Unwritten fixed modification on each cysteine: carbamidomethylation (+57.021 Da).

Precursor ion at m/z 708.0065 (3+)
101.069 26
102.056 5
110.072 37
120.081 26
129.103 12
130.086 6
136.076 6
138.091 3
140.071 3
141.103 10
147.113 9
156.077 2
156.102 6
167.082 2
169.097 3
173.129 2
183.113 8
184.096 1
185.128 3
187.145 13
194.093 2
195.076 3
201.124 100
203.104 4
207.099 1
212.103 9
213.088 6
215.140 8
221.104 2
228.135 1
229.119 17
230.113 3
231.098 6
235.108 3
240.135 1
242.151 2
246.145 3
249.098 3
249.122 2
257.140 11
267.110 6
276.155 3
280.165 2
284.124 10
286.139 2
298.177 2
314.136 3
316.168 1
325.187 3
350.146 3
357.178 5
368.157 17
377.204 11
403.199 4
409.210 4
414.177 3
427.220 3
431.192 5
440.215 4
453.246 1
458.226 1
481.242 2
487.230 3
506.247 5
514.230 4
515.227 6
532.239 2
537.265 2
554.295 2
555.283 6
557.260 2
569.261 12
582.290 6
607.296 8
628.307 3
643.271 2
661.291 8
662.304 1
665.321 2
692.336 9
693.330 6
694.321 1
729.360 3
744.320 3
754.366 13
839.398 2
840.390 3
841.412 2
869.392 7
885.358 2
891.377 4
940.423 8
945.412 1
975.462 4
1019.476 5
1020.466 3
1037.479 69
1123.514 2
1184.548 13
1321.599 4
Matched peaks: 201.124 a2, 1037.479 y9, 110.072 Imm-H, 120.081 Imm-F, 229.119 b2, 368.157 int. TEH, 187.145 int. TI-CO, 754.366 y6, 1184.548 y10, 129.103 y1-H2O, 377.204 y3, 141.103 int. PA-CO, 284.124 int. PAD, 147.113 y1, 212.103 int. QT-H2O, 940.423 y8, 607.296 y5, 215.140 int. TI, 869.392 y7, 213.088 int. TE-H2O, 231.098 int. TE, 515.227 int. TEHF, 130.086 y1-NH3, 267.110 int. EH, 1019.476 y9-H2O, 431.192 int. FPAD, 102.056 Imm-E, 506.247 y4, 357.178 b3, 440.215 b4-H2O, 203.104 int. TE-CO, 1321.599 y11, 276.155 y2, 249.098 int. EH-H2O, 414.177 int. EHF, 169.097 int. PA, 350.146 int. TEH-H2O, 230.113 int. QT, 532.239 int. PADFT, 242.151 int. LQ, 481.242 int. ITEH, 249.122 int. FT, 316.168 int. FPA, 458.226 b4
Rank 1: DLQTITEHFPADFTETEK (confidence 99%)
Mods: none | Elemental formula: C94H140N22O34 | Calculated monoisotopic mass: 2120.9902 Da | Matched intensity: 70% | Bonds covered: 14 of 17 | Source protein: Malate dehydrogenase (Oxaloacetate-decarboxylating) (HMPREF9195_00503, A0AA87NTG2) | Location: 7-24 | Observed mass: 2120.998 Da

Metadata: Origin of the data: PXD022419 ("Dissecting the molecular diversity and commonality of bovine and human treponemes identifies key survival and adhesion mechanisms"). Experimental condition: material: cell pellet. Cleaved with trypsin. MS/MS acquired on Q Exactive.